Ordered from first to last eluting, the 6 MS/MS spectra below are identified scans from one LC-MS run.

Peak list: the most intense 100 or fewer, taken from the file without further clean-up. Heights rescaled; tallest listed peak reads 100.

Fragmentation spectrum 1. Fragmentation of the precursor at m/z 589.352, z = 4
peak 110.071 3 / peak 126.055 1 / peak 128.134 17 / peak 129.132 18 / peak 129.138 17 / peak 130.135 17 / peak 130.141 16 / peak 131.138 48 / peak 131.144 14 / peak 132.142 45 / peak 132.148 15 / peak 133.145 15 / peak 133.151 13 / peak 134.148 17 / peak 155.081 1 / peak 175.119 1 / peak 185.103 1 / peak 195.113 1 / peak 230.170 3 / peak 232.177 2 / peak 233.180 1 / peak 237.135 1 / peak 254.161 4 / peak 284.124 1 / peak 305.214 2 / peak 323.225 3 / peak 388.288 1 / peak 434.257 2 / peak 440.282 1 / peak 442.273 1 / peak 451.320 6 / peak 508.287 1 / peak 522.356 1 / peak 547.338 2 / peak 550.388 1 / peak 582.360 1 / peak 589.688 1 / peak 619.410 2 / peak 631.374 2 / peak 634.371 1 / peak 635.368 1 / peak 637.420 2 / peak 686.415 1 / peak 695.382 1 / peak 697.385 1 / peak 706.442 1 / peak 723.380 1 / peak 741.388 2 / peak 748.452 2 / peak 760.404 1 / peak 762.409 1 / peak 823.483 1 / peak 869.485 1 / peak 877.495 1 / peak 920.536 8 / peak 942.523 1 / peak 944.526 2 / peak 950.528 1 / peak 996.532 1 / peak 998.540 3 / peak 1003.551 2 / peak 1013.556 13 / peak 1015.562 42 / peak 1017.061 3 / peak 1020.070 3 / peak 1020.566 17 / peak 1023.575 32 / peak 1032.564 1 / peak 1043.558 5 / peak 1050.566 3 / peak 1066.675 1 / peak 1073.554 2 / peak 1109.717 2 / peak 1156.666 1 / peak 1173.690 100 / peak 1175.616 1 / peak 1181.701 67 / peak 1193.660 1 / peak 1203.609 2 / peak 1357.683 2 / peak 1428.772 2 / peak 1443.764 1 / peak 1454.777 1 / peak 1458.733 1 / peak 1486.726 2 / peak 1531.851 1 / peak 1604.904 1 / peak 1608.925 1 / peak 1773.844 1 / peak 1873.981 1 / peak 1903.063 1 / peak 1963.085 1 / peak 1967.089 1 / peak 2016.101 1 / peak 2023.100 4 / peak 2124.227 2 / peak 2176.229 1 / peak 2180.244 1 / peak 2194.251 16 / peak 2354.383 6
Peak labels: reporter ion (128.134), reporter ion (129.132), reporter ion (129.138), reporter ion (130.135), reporter ion (130.141), reporter ion (131.138), reporter ion (131.144), reporter ion (132.142), reporter ion (132.148), reporter ion (133.145), reporter ion (133.151), reporter ion (134.148), int. PG (155.081), int. PR (254.161), int. PGE (284.124), whole tag (305.214), b1 (434.257), y1 (451.320), b2 (547.338), y2 (550.388), y3-18 (619.410), b3 (634.371), b12^3+ (635.368), y3 (637.420), y4-18 (748.452), y5 (823.483), y6 (920.536), b4 (1066.675), y8-17 (1156.666), y8 (1173.690), b5 (1181.701), prec (2354.383)
Best candidate: (+304.21)-ELSK(+304.21)DPRPGESVK(+304.21)
Confidence in the match: high, 99%
Calculated mass: 2353.3787 Da
Matched intensity: 69%
Bond coverage: 10 of 12
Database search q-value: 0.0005
Stretches of unproven order: P6-R7, G9-E10

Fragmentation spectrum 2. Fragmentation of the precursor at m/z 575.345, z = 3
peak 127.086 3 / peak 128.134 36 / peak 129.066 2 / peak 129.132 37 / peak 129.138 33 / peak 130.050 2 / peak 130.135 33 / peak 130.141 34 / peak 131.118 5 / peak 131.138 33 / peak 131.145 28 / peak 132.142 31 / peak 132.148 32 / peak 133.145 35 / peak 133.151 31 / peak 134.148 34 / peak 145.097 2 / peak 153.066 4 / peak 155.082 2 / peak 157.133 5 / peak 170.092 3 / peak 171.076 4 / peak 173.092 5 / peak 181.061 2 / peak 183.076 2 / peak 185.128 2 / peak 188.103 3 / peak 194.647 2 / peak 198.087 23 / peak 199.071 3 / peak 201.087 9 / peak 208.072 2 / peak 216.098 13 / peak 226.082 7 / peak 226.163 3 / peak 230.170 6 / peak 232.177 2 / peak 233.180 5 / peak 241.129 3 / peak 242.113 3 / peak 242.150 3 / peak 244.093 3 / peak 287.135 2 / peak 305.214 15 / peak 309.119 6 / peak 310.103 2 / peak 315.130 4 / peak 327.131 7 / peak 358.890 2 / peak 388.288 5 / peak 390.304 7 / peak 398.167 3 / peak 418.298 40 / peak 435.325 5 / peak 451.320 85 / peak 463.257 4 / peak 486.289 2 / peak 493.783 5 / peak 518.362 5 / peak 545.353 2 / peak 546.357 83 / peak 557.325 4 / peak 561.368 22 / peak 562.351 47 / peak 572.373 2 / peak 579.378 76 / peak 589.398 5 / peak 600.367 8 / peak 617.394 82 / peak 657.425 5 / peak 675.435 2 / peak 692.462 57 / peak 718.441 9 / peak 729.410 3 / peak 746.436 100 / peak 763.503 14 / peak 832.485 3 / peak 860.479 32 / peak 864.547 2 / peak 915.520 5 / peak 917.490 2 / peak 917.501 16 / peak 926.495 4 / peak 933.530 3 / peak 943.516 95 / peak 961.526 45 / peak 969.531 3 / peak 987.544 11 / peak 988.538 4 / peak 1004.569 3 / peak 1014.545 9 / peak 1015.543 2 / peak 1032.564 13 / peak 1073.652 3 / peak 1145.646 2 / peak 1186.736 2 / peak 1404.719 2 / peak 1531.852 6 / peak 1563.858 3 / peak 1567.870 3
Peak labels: reporter ion (128.134), reporter ion (129.132), reporter ion (129.138), reporter ion (130.135), reporter ion (130.141), reporter ion (131.138), reporter ion (131.145), reporter ion (132.142), reporter ion (132.148), reporter ion (133.145), reporter ion (133.151), reporter ion (134.148), int. TA-28 (145.097), int. TA-18 (155.082), int. AL-28 (157.133), int. TA (173.092), int. AE-18 (183.076), int. AL (185.128), int. NT-28 (188.103), int. NT-18 (198.087), int. AE (201.087), int. NT (216.098), int. EN-18 (226.082), y1^2+ (226.163), int. LQ (242.150), int. EN (244.093), int. NTA (287.135), whole tag (305.214), int. AEN (315.130), a1 (390.304), b1 (418.298), y1 (451.320), a2 (518.362), b2 (546.357), y2-18 (561.368), y2-17 (562.351), y2 (579.378), a3 (589.398), b3-17 (600.367), b3 (617.394), y3-17 (675.435), y3 (692.462), a4 (718.441), b4-17 (729.410), b4 (746.436), y4 (763.503), a5 (832.485), b5 (860.479), y5 (864.547), a6 (933.530), b6-18 (943.516), b6 (961.526), a7 (1004.569), b7-18 (1014.545), b7-18 13C (1015.543), b7 (1032.564), b8 (1145.646)
Best candidate: (+304.21)-LQAENTALQK(+304.21)
Confidence in the match: high, 99%
Calculated mass: 1723.0125 Da
Matched intensity: 89%
Bond coverage: 9 of 9
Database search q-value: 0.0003
Stretches of unproven order: none

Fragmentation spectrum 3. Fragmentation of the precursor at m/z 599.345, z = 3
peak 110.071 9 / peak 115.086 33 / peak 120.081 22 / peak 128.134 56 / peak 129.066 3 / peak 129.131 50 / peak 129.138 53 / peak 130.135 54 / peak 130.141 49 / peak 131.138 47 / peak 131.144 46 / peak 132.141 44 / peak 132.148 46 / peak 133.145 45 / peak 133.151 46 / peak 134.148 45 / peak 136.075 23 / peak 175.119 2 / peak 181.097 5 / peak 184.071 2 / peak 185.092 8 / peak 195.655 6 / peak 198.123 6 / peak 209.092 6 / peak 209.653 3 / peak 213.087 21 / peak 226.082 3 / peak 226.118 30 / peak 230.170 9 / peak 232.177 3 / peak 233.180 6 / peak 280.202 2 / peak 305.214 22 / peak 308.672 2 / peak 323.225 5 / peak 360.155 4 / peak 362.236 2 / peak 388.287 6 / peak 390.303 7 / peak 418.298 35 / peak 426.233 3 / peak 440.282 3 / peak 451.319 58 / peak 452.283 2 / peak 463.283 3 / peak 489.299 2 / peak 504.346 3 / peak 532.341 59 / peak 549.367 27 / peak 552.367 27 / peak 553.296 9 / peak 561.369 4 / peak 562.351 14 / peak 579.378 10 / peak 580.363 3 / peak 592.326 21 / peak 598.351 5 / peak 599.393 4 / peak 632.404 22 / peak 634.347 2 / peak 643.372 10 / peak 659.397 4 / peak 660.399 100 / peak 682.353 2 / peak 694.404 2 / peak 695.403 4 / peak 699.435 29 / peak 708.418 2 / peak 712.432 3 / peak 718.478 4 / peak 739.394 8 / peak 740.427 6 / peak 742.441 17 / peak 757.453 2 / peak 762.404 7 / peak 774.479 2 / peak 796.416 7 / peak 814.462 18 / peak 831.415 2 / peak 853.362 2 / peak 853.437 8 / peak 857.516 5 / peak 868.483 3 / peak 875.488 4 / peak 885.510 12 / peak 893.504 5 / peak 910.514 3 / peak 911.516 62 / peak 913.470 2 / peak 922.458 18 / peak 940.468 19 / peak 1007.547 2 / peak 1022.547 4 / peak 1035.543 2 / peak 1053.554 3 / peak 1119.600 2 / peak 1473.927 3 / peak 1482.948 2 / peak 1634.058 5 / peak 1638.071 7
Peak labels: immonium F (120.081), reporter ion (128.134), reporter ion (129.131), reporter ion (129.138), reporter ion (130.135), reporter ion (130.141), reporter ion (131.138), reporter ion (131.144), reporter ion (132.141), reporter ion (132.148), reporter ion (133.145), reporter ion (133.151), reporter ion (134.148), int. PD-28 (185.092), int. QP-28 (198.123), int. PD (213.087), int. QP (226.118), whole tag (305.214), int. PDF (360.155), a1 (390.303), b1 (418.298), y1 (451.319), a2 (504.346), b2 (532.341), y2 (552.367), a3 (632.404), b3-17 (643.372), b3 (660.399), y3 (699.435), b4-17 (740.427), b4 (757.453), y4 (814.462), a5 (857.516), b5-17 (868.483), b5 (885.510), y5-18 (893.504), y5 (911.516), y6-17 (1022.547), y7-17 (1119.600)
Best candidate: (+304.21)-LNQPQPDFTK(+304.21)
Confidence in the match: high, 99%
Calculated mass: 1795.0125 Da
Matched intensity: 75%
Bond coverage: 9 of 9
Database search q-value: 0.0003
Stretches of unproven order: none

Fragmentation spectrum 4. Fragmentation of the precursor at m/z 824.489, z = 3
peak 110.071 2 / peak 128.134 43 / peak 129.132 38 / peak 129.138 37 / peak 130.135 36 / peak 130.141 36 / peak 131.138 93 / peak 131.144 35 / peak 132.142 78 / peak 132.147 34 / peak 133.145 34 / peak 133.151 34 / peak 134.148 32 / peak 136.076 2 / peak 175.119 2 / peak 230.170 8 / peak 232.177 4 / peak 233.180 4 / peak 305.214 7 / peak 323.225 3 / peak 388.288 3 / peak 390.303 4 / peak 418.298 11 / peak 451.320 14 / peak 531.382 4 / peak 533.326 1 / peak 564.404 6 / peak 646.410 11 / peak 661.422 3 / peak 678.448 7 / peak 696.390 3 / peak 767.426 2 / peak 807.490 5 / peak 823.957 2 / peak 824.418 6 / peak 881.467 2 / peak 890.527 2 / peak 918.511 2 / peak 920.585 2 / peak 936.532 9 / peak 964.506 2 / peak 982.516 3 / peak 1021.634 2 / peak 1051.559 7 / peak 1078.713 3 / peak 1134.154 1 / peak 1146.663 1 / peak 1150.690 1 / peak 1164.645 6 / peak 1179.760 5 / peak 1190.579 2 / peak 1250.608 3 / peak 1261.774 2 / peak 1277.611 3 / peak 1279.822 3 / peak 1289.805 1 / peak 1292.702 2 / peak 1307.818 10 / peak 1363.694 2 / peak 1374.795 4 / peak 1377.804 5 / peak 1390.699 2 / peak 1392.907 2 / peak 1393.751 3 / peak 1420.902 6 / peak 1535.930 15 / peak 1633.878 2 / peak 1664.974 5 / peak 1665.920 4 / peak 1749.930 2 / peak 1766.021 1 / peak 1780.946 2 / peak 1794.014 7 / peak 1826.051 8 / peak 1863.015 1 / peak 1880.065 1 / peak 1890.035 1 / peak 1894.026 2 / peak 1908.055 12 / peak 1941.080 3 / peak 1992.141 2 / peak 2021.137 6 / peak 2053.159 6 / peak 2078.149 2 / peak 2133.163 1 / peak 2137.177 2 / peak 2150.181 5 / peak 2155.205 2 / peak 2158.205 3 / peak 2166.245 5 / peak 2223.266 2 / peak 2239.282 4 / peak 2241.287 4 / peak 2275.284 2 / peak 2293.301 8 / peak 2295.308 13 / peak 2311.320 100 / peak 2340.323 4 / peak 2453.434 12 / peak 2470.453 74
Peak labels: reporter ion (128.134), reporter ion (129.132), reporter ion (129.138), reporter ion (130.135), reporter ion (130.141), reporter ion (131.138), reporter ion (131.144), reporter ion (132.142), reporter ion (132.147), reporter ion (133.145), reporter ion (133.151), reporter ion (134.148), whole tag (305.214), a1 (390.303), b1 (418.298), y1 (451.320), b2 (531.382), y2 (564.404), b3 (646.410), y3-17 (661.422), y3 (678.448), y4 (807.490), y5 (936.532), y6 (1051.559), b4 (1078.713), y7 (1164.645), b5 (1179.760), a6 (1279.822), b6-18 (1289.805), y8 (1292.702), b6 (1307.818), a7 (1392.907), y9 (1393.751), b7 (1420.902), b8 (1535.930), b9 (1664.974), a10 (1766.021), b10 (1794.014), y10 (1826.051), a11 (1880.065), b11-18 (1890.035), b11 (1908.055), y11 (1941.080), b12 (2021.137)
Best candidate: (+304.21)-IIDK(+304.21)TQLDEENLK(+304.21)
Confidence in the match: high, 99%
Calculated mass: 2470.4464 Da
Matched intensity: 68%
Bond coverage: 12 of 12
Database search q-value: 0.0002
Stretches of unproven order: none

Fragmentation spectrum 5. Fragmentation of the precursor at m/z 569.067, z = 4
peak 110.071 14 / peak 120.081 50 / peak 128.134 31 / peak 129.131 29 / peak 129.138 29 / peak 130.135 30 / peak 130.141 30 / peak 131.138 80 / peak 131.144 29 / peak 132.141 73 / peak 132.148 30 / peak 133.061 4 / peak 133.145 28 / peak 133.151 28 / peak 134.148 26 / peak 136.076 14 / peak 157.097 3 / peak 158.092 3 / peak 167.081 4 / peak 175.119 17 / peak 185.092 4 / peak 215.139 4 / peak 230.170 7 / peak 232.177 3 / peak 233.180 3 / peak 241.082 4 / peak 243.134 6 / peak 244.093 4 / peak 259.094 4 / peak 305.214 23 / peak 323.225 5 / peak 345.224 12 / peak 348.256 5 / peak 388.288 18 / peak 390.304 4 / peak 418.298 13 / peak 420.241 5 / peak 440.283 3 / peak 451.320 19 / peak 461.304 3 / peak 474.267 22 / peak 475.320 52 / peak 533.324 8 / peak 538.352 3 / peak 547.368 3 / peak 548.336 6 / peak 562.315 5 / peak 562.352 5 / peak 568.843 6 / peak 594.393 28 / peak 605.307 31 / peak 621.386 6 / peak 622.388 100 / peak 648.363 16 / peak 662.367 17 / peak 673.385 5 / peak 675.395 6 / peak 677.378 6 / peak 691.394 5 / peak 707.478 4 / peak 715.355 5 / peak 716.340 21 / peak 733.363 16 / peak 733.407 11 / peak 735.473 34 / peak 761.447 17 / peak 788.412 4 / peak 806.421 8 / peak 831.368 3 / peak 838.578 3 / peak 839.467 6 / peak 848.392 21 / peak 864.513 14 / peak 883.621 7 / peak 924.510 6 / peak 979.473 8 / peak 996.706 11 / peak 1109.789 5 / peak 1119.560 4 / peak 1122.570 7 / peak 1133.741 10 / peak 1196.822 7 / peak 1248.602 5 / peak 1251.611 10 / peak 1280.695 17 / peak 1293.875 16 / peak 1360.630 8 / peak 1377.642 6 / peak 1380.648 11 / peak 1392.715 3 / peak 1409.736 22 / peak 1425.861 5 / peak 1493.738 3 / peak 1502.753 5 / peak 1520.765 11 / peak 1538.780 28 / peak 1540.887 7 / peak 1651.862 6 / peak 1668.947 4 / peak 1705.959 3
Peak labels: immonium F (120.081), reporter ion (128.134), reporter ion (129.131), reporter ion (129.138), reporter ion (130.135), reporter ion (130.141), reporter ion (131.138), reporter ion (131.144), reporter ion (132.141), reporter ion (132.148), reporter ion (133.145), reporter ion (133.151), reporter ion (134.148), y1-17 (158.092), y1 (175.119), int. LE-28 (215.139), int. EE-18 (241.082), int. LE (243.134), int. DQ (244.093), int. EE (259.094), whole tag (305.214), y3 (345.224), a1 (390.304), b1 (418.298), y4 (474.267), b2 (475.320), int. K(+304.21)D (548.336), int. EK(+304.21) (562.352), a3 (594.393), y5 (605.307), b3 (622.388), int. EEK(+304.21)-18 (673.385), int. EK(+304.21)D (677.378), int. EEK(+304.21) (691.394), a4 (707.478), y6-18 (715.355), y6-17 (716.340), y6 (733.363), b4 (735.473), int. EEK(+304.21)D (806.421), y7-17 (831.368), y7 (848.392), b5 (864.513), y8 (1280.695), y9-17 (1392.715), y9 (1409.736), b7 (1425.861), y10-18 (1520.765), y10 (1538.780), b8 (1540.887), y11 (1651.862), b9 (1668.947)
Best candidate: (+304.21)-LGFLEEK(+304.21)DQMEAVR
Confidence in the match: high, 99%
Calculated mass: 2272.2382 Da
Matched intensity: 75%
Bond coverage: 12 of 13
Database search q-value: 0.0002
Stretches of unproven order: A12-V13

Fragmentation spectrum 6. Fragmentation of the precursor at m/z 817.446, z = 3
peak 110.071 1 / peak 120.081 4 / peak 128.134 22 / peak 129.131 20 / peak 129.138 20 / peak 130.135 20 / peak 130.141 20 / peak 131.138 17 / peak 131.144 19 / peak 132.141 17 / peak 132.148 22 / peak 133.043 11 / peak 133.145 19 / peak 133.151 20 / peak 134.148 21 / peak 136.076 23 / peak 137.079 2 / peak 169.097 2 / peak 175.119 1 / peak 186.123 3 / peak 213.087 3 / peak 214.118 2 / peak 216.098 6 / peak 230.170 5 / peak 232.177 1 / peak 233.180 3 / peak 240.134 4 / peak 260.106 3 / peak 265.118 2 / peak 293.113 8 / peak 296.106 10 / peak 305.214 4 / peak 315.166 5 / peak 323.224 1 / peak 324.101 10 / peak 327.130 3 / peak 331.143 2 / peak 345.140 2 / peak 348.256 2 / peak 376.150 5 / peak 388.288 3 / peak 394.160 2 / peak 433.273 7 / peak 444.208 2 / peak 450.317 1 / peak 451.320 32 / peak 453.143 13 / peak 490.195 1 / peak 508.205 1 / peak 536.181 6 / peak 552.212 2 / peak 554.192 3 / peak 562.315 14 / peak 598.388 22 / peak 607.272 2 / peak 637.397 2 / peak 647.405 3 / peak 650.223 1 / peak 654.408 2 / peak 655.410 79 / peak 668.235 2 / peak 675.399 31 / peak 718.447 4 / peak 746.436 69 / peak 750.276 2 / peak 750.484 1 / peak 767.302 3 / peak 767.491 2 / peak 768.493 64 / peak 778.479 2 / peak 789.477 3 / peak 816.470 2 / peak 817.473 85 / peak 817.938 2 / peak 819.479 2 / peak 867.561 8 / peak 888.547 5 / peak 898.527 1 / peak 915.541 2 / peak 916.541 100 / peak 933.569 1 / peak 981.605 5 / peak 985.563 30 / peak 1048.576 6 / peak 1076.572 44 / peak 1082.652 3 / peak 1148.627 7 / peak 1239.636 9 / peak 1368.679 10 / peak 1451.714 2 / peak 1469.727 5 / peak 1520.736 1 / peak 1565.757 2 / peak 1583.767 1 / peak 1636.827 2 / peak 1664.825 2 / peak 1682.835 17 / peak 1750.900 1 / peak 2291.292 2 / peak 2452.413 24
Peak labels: immonium F (120.081), reporter ion (128.134), reporter ion (129.131), reporter ion (129.138), reporter ion (130.135), reporter ion (130.141), reporter ion (131.138), reporter ion (131.144), reporter ion (132.141), reporter ion (132.148), immonium C(cam) (133.043), reporter ion (133.145), reporter ion (133.151), reporter ion (134.148), immonium Y (136.076), immonium Y 13C (137.079), int. NV-28 (186.123), int. NV (214.118), int. TN (216.098), int. VC(+57.02) (260.106), int. YE-28 (265.118), int. YE (293.113), int. C(+57.02)Y-28 (296.106), whole tag (305.214), int. TNV (315.166), int. C(+57.02)Y (324.101), int. ETN-18 (327.130), int. AVC(+57.02) (331.143), int. ETN (345.140), int. YET-18 (376.150), int. YET (394.160), b1 (433.273), int. ETNV (444.208), y1 (451.320), int. C(+57.02)YE (453.143), int. YETN (508.205), int. VC(+57.02)YE (552.212), int. C(+57.02)YET (554.192), b2 (562.315), y2 (598.388), y3-18 (637.397), a3 (647.405), y3 (655.410), b3 (675.399), a4 (718.447), b4 (746.436), y4-18 (750.484), y4 (768.493), y5 (867.561), a6 (888.547), b6-18 (898.527), b6 (916.541), y6 (981.605), a7 (1048.576), b7 (1076.572), y7 (1082.652), b8 (1239.636), b9 (1368.679), b10-18 (1451.714), b10 (1469.727), b11-18 (1565.757), b11 (1583.767), b12-18 (1664.825), b12 (1682.835)
Best candidate: (+304.21)-QELAAVC(+57.02)YETNVLGFK(+304.21)
Confidence in the match: high, 99%
Calculated mass: 2449.3172 Da
Matched intensity: 81%
Bond coverage: 14 of 15
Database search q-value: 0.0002
Stretches of unproven order: A5-V6

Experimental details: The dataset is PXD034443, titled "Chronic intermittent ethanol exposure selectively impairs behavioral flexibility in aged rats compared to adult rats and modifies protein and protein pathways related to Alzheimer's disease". The sample material stems from Rattus norvegicus. The peptides come from proteins digested with trypsin. The spectra were recorded on Q Exactive HF.